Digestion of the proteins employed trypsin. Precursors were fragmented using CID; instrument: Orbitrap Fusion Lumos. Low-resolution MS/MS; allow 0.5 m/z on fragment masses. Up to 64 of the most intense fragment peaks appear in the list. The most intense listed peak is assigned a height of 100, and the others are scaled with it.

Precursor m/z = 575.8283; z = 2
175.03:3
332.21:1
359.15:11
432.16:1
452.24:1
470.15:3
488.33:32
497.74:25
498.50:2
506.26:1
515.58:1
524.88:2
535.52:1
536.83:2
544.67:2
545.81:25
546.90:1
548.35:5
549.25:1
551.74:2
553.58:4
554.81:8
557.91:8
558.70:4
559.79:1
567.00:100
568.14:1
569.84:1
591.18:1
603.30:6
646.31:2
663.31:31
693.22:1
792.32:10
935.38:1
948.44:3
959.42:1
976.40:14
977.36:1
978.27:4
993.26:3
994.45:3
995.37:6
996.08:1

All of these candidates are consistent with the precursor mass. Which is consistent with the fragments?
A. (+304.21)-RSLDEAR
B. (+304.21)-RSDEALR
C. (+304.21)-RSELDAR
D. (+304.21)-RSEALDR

Candidate B, (+304.21)-RSDEALR. Matched b and y ions per candidate: 5 for A, 9 for B, 5 for C and 5 for D.

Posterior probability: 0.90
Identified fragments: y1 175.03 | y3 359.15 | y4-H2O 470.15 | y4 488.33 | b2 548.35 | b2 isotope 549.25 | precursor-H2O^2 567.00 | y5 603.30 | b3 663.31 | b4 792.32 | a6 948.44 | b6 976.40 | b6 isotope 977.36